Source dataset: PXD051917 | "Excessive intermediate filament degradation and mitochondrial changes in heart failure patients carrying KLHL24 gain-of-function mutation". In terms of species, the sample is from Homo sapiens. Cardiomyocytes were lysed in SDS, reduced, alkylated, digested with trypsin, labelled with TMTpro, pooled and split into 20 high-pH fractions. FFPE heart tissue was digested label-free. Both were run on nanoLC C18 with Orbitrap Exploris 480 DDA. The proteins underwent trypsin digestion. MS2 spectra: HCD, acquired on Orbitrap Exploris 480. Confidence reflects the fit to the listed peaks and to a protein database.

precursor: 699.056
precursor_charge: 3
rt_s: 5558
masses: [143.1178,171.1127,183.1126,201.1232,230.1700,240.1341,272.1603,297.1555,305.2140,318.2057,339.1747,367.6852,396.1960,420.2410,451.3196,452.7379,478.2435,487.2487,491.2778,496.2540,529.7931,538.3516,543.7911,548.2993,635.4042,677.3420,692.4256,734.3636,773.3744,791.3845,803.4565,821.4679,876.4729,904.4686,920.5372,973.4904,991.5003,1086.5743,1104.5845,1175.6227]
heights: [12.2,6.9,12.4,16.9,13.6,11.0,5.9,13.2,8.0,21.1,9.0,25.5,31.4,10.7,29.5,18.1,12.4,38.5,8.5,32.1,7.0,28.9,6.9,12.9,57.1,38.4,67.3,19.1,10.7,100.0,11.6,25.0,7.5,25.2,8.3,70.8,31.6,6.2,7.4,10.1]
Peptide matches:
1. [TMTpro]-DAGEGGLSLAVEGPSK[TMTpro] | near certain
PTMs: a TMTpro tag on the N-terminus and a TMTpro tag on K16 | Monoisotopic mass: 2094.1454 Da | Intensity explained: 75% | Cleavages seen: 15 of 15 | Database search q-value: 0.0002 | Protein match: Filamin-C (FLNC, Q14315) | Location: 1886-1901 | Organism: Homo sapiens | Observed mass: 2094.146 Da
Peaks accounted for: 451.3196 is y(1), 538.3516 is y(2), 635.4042 is y(3), 318.2057 is y(3)^2, 692.4256 is y(4), 821.4679 is y(5), 920.5372 is y(6), 420.2410 is b(1), 491.2778 is b(2), 548.2993 is b(3), 677.3420 is b(4), 734.3636 is b(5), 791.3845 is b(6), 904.4686 is b(7), 991.5003 is b(8), 1104.5845 is b(9), 1175.6227 is b(10), 803.4565 is y(5)-18, 773.3744 is b(6)-18, 973.4904 is b(8)-18, 1086.5743 is b(9)-18, 876.4729 is a(7), 143.1178 is int GL-28, 171.1127 is int GL, 183.1126 is int LS-18, 201.1232 is int LS, 272.1603 is int SLA, 305.2140 is whole tag